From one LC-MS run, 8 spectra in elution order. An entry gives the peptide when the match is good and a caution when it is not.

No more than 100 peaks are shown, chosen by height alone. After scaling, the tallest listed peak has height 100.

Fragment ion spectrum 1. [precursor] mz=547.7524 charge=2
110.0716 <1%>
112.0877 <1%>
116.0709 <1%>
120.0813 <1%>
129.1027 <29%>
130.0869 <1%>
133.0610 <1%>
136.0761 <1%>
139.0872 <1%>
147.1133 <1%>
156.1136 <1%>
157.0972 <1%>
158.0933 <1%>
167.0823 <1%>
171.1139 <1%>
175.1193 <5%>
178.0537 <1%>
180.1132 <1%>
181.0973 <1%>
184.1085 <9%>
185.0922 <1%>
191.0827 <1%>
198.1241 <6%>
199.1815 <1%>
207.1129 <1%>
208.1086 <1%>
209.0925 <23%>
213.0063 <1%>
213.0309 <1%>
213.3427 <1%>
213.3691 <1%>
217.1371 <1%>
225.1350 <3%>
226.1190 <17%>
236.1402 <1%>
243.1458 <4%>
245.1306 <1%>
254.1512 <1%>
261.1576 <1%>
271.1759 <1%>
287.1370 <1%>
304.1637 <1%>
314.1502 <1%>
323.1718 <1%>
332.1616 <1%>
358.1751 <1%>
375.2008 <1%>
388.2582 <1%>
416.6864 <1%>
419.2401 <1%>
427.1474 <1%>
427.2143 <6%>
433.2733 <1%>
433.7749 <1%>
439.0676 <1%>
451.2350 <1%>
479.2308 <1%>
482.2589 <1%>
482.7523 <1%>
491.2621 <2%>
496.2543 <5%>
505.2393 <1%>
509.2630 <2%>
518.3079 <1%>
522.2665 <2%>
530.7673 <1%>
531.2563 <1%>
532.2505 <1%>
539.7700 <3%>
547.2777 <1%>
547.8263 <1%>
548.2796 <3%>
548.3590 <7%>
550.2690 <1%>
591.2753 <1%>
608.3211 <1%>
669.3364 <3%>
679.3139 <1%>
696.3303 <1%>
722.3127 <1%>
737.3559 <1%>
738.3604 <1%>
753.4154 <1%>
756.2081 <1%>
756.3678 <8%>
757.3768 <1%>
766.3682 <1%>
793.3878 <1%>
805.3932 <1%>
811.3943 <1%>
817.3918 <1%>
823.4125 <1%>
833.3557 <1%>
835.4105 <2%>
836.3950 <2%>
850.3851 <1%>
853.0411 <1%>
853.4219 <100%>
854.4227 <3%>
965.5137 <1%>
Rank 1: MLQMAEESR - 0.60
Measured neutral mass: 1093.490 Da
Labelled peaks:
- 112.09: imm. R-NH3
- 158.09: y1-NH3
- 175.12: y1
- 217.14: a2
- 245.13: b2
- 287.14: y5-H2O^2
- 416.69: y7-H2O^2
- 591.28: y5
- 722.31: y6
- 833.36: b7
- 850.39: y7

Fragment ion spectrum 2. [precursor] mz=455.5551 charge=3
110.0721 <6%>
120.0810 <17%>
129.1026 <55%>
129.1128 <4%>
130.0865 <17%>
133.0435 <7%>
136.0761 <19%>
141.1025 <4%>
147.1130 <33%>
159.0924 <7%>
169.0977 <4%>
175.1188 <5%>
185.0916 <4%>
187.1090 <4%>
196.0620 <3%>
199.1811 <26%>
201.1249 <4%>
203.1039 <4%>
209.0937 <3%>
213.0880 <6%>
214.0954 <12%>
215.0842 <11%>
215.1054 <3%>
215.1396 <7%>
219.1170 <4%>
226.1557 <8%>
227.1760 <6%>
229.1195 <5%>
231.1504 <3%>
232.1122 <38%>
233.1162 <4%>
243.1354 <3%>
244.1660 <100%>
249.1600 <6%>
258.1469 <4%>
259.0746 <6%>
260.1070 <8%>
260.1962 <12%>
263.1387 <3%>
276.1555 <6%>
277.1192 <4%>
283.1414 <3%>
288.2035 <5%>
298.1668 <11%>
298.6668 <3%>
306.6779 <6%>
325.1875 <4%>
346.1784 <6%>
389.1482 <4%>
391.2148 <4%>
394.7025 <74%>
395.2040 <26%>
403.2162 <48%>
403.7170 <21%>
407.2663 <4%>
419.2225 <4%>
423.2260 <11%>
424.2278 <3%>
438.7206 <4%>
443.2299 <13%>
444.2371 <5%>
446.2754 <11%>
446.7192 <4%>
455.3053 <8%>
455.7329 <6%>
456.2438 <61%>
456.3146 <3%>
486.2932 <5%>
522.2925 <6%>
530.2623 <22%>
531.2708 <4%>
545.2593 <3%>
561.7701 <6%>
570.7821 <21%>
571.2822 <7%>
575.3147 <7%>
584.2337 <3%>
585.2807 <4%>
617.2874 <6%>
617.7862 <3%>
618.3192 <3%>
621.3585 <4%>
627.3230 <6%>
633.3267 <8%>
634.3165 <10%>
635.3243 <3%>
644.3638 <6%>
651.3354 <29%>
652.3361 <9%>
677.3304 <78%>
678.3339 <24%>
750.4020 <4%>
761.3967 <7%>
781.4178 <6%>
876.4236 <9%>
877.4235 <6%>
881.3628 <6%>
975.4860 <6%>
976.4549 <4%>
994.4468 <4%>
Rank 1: IEM(+15.99)VDWEGNKK - 0.90
Matched intensity: 16% | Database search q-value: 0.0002 | Protein: Fgg protein (fgg, Q7ZVG7) | Measured neutral mass: 1363.643 Da
Labelled peaks:
- 129.10: y1-H2O
- 130.09: y1-NH3
- 147.11: y1
- 159.09: imm. W
- 215.14: a2
- 243.14: b2
- 438.72: y7^2
- 446.28: y4
- 561.77: y9^2
- 575.31: y5
- 617.29: y10-H2O^2
- 617.79: y10-H2O^2 isotope
- 761.40: y6
- 876.42: y7
- 877.42: y7 isotope
- 975.49: y8

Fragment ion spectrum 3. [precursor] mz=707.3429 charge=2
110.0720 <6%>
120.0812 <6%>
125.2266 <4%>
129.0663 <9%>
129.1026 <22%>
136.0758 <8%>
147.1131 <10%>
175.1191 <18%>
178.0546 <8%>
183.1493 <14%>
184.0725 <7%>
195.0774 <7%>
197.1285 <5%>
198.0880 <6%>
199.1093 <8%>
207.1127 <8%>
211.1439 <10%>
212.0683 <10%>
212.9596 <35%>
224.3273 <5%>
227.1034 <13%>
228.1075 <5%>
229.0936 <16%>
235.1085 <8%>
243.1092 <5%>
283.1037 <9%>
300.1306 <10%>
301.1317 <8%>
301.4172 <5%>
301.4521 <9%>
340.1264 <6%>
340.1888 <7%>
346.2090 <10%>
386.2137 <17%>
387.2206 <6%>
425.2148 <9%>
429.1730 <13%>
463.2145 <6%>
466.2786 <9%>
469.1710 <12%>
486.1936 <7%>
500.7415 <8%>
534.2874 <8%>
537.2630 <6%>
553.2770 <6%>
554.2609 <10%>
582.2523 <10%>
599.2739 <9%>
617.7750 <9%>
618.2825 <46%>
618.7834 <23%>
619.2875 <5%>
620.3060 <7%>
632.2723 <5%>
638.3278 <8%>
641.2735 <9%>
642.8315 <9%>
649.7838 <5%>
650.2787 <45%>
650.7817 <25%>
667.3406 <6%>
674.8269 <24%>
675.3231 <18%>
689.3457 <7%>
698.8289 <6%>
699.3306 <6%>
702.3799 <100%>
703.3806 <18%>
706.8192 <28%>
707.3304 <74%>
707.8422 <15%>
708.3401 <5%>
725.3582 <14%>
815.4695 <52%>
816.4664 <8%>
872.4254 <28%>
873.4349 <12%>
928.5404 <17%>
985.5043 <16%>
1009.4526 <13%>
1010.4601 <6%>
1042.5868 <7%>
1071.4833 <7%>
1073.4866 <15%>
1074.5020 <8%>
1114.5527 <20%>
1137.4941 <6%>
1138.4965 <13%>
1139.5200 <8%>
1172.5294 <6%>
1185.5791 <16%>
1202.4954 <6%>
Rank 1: NNAEIFSGDKYR - 0.99
Matched intensity: 18% | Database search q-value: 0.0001 | Measured neutral mass: 1412.671 Da
Labelled peaks:
- 120.08: imm. F
- 136.08: imm. Y
- 175.12: y1
- 212.07: b2-NH3
- 229.09: b2
- 283.10: b3-NH3
- 300.13: b3
- 429.17: b4
- 466.28: y3
- 638.33: y5
- 698.83: prec-NH3^2
- 699.33: prec-NH3^2 isotope
- 725.36: y6
- 872.43: y7
- 873.43: y7 isotope
- 985.50: y8
- 1114.55: y9
- 1185.58: y10

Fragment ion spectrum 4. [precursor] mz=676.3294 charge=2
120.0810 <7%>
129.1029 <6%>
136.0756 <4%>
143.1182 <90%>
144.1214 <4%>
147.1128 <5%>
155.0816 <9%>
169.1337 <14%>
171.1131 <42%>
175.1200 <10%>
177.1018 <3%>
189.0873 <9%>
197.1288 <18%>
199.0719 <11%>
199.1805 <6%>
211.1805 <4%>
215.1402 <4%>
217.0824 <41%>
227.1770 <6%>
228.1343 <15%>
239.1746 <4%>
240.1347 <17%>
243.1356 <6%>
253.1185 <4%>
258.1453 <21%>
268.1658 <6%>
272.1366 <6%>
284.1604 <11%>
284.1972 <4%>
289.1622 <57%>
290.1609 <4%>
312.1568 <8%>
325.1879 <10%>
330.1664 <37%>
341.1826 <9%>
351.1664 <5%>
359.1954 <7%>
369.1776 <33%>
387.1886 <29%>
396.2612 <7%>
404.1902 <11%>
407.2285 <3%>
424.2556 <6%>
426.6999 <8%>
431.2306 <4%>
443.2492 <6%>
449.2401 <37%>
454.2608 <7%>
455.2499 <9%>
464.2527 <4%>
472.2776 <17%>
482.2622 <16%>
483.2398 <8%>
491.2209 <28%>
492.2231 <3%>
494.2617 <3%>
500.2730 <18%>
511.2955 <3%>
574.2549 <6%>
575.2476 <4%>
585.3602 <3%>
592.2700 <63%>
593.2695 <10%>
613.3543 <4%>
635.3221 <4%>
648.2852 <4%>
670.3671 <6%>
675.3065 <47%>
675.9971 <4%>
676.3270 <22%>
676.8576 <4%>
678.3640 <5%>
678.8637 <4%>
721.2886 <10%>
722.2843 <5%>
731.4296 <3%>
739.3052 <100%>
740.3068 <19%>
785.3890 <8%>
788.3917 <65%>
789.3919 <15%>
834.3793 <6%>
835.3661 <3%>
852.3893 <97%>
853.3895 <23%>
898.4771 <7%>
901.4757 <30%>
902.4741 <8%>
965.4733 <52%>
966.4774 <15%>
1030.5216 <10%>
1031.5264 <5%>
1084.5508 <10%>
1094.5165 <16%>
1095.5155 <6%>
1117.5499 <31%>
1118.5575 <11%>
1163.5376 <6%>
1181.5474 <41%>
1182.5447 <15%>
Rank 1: GISELLM(+15.99)TSDNR - 0.99
Matched intensity: 82% | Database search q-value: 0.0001 | Protein: Beta-galactosidase (si:dkey-224e22.2, A0A8M3AS61) | Measured neutral mass: 1350.644 Da
Labelled peaks:
- 143.12: a2
- 144.12: a2 isotope
- 171.11: b2
- 175.12: y1
- 189.09: internal-TS
- 199.07: internal-SE-H2O
- 199.18: internal-LL-CO
- 215.14: internal-EL-CO
- 217.08: internal-SE
- 227.18: internal-LL
- 240.13: b3-H2O
- 243.14: internal-EL
- 258.15: b3
- 272.14: y2-NH3
- 289.16: y2
- 312.16: internal-ISE-H2O
- 330.17: internal-ISE
- 359.20: a4
- 369.18: b4-H2O
- 387.19: b4
- 404.19: y3
- 426.70: y7^2
- 443.25: internal-ISEL
- 472.28: a5
- 482.26: b5-H2O
- 483.24: y8^2
- 491.22: y4
- 492.22: y4 isotope
- 500.27: b5
- 574.25: y5-H2O
- 575.25: y5-NH3
- 585.36: a6
- 592.27: y5
- 593.27: y5 isotope
- 613.35: b6
- 675.31: y6-CH4SO
- 676.33: prec^2
- 721.29: y6-H2O
- 739.31: y6
- 740.31: y6 isotope
- 788.39: y7-CH4SO
- 789.39: y7-CH4SO isotope
- 834.38: y7-H2O
- 835.37: y7-NH3
- 852.39: y7
- 853.39: y7 isotope
- 901.48: y8-CH4SO
- 902.47: y8-CH4SO isotope
- 965.47: y8
- 966.48: y8 isotope
- 1030.52: y9-CH4SO
- 1031.53: y9-CH4SO isotope
- 1094.52: y9
- 1095.52: y9 isotope
- 1117.55: y10-CH4SO
- 1118.56: y10-CH4SO isotope
- 1163.54: y10-H2O
- 1181.55: y10
- 1182.54: y10 isotope

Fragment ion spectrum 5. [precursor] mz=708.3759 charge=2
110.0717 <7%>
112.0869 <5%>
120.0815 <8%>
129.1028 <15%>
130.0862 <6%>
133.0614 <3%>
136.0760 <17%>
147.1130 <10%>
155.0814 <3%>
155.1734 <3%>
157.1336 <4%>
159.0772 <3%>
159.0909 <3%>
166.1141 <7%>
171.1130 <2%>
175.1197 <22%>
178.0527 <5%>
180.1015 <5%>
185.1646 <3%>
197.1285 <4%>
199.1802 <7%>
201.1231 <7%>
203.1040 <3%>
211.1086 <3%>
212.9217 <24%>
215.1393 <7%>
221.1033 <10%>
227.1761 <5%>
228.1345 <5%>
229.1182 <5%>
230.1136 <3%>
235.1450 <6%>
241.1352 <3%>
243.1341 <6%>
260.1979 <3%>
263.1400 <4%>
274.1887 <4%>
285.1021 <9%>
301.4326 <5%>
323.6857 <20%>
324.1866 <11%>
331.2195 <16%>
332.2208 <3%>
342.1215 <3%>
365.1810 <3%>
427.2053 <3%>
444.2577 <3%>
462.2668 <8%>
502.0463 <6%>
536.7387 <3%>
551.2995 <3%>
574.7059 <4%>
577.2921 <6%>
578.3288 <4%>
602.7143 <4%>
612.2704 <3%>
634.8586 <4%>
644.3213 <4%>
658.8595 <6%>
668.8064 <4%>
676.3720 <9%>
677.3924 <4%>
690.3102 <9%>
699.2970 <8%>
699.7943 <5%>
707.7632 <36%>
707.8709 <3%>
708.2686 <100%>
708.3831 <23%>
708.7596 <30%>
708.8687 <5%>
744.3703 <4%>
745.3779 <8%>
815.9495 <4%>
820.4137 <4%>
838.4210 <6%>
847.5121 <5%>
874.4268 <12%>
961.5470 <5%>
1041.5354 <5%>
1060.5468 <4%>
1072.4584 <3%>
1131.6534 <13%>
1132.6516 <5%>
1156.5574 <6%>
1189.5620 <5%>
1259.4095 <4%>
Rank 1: M(+15.99)HGINGLVFGNLK - 0.99
Matched intensity: 18% | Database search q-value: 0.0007 | Protein: ferroxidase (cp, Q7ZU12) | Measured neutral mass: 1414.737 Da
Labelled peaks:
- 110.07: imm. H
- 120.08: imm. F
- 129.10: y1-H2O
- 130.09: y1-NH3
- 147.11: y1
- 221.10: b2-CH4SO
- 260.20: y2
- 285.10: b2
- 342.12: b3
- 578.33: y5
- 634.86: y12^2
- 677.39: y6
- 820.41: b8-H2O
- 838.42: b8
- 847.51: y8
- 961.55: y9
- 1131.65: y11
- 1132.65: y11 isotope
- 1156.56: b11

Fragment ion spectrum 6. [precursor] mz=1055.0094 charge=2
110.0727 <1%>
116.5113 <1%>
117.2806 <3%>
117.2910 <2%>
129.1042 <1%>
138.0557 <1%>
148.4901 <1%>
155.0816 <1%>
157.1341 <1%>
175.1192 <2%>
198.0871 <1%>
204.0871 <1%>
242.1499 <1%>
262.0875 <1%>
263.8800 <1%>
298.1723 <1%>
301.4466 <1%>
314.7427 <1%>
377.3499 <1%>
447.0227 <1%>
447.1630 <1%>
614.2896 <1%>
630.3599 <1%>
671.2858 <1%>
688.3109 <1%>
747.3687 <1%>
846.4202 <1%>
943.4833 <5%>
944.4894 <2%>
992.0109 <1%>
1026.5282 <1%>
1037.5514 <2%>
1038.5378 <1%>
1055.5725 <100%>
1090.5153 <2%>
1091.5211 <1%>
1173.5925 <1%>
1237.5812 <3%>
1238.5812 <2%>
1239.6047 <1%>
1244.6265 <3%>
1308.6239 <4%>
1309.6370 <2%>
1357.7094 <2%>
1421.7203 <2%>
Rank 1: VAATC(+57.02)NAIAFM(+15.99)PTDLDQVR - 0.99
Matched intensity: 22% | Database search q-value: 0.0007 | Protein: Eukaryotic translation initiation factor 3 subunit M (eif3m, B2GPT2) | Measured neutral mass: 2108.004 Da
Labelled peaks:
- 175.12: y1
- 242.15: b3
- 262.09: internal-TC(+57.02)
- 447.16: internal-ATC(+57.02)N
- 630.36: y5
- 671.29: b7-NH3
- 688.31: b7
- 846.42: y7
- 943.48: y8
- 944.49: y8 isotope
- 1090.52: y9
- 1091.52: y9 isotope
- 1173.59: y10-CH4SO
- 1237.58: y10
- 1238.58: y10 isotope
- 1244.63: y11-CH4SO
- 1308.62: y11
- 1309.64: y11 isotope
- 1357.71: y12-CH4SO
- 1421.72: y12

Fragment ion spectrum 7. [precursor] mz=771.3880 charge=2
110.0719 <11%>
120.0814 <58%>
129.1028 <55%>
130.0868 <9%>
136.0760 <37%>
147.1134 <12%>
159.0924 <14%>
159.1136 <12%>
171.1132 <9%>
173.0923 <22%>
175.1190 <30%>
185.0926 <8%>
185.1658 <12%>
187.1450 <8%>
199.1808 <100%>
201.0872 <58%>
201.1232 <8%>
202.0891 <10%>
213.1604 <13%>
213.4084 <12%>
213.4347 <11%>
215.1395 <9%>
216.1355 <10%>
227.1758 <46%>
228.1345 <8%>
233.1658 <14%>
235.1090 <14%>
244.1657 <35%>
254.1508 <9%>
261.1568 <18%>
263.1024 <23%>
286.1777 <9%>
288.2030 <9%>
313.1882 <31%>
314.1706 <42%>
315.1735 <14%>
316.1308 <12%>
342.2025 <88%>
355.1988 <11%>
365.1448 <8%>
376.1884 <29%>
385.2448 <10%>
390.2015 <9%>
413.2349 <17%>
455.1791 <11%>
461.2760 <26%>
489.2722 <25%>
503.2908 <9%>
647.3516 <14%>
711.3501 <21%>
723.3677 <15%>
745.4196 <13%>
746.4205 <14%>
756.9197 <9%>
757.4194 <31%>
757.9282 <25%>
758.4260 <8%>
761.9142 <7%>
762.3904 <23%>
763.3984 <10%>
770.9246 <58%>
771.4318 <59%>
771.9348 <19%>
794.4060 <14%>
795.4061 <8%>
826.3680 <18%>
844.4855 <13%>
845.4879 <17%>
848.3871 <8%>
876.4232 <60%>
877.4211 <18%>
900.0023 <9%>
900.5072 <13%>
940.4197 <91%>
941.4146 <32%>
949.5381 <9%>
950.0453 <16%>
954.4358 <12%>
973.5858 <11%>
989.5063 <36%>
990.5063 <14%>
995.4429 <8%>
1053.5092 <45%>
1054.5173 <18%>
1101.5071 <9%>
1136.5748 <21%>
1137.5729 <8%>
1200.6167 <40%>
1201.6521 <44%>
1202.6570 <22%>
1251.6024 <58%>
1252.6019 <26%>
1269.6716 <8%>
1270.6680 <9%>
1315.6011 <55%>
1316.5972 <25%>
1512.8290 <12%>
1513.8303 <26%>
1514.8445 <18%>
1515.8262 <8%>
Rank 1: LLDFINDEM(+15.99)FIR - 0.99
Matched intensity: 43% | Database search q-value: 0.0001 | Protein: Alpha-1,4 glucan phosphorylase (pygb, A4IG19) | Measured neutral mass: 1540.761 Da
Labelled peaks:
- 120.08: imm. F
- 175.12: y1
- 199.18: a2
- 227.18: b2
- 288.20: y2
- 342.20: b3
- 376.19: internal-LDF
- 461.28: a4
- 489.27: b4
- 647.35: y5-CH4SO
- 711.35: y5
- 876.42: y7-CH4SO
- 877.42: y7-CH4SO isotope
- 940.42: y7
- 941.41: y7 isotope
- 989.51: y8-CH4SO
- 990.51: y8-CH4SO isotope
- 1053.51: y8
- 1054.52: y8 isotope
- 1136.57: y9-CH4SO
- 1137.57: y9-CH4SO isotope
- 1251.60: y10-CH4SO
- 1252.60: y10-CH4SO isotope
- 1315.60: y10
- 1316.60: y10 isotope

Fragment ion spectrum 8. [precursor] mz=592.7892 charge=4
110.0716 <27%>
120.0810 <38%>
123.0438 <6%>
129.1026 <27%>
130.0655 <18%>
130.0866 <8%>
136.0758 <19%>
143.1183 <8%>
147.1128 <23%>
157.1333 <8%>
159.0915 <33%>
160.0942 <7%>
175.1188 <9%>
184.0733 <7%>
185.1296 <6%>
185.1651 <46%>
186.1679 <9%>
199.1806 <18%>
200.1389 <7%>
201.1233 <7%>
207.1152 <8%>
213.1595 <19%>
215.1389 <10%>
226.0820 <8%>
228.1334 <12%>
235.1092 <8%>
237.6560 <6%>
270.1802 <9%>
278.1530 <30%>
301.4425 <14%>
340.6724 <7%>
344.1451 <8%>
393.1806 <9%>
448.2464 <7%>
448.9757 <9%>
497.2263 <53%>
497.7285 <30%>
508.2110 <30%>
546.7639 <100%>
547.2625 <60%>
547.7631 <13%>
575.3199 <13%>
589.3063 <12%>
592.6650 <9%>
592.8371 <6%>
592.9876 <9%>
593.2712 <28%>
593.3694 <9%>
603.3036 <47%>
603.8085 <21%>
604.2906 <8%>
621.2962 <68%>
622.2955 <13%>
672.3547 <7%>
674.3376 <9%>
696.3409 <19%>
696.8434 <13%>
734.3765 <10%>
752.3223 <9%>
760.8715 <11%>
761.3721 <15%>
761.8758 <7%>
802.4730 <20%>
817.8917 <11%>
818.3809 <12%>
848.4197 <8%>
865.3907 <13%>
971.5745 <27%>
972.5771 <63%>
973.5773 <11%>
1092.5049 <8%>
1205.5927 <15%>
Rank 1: NDRDNHIQVIWENILDDMK - 0.99
Matched intensity: 64% | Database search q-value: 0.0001 | Protein: Metalloendopeptidase (c6ast3, A0AB32TRG5) | Measured neutral mass: 2367.128 Da
Labelled peaks:
- 110.07: imm. H
- 129.10: y1-H2O
- 130.09: y1-NH3
- 147.11: y1
- 159.09: imm. W
- 160.09: imm. W isotope
- 185.17: internal-VI-CO
- 186.17: internal-VI-CO isotope
- 200.14: internal-QV-CO
- 213.16: internal-VI
- 228.13: internal-QV
- 278.15: y2
- 344.15: internal-LDD
- 393.18: y3
- 497.23: b8^2
- 497.73: b8^2 isotope
- 508.21: y4
- 546.76: b9^2
- 547.26: b9^2 isotope
- 547.76: b9^2 2nd isotope
- 603.30: b10^2
- 603.81: b10^2 isotope
- 621.30: y5
- 622.30: y5 isotope
- 696.34: b11^2
- 696.84: b11^2 isotope
- 734.38: y6
- 752.32: b6
- 760.87: b12^2
- 761.37: b12^2 isotope
- 761.88: b12^2 2nd isotope
- 817.89: b13^2
- 848.42: y7
- 865.39: b7
- 1092.50: b9
- 1205.59: b10

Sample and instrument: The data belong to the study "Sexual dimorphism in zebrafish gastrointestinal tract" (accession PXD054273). In terms of species, the sample is from Danio rerio. Conditions of this sample: material: gastrointestinal tract. Proteolysis: trypsin. The instrument in this experiment was Q Exactive HF; ions were fragmented by HCD.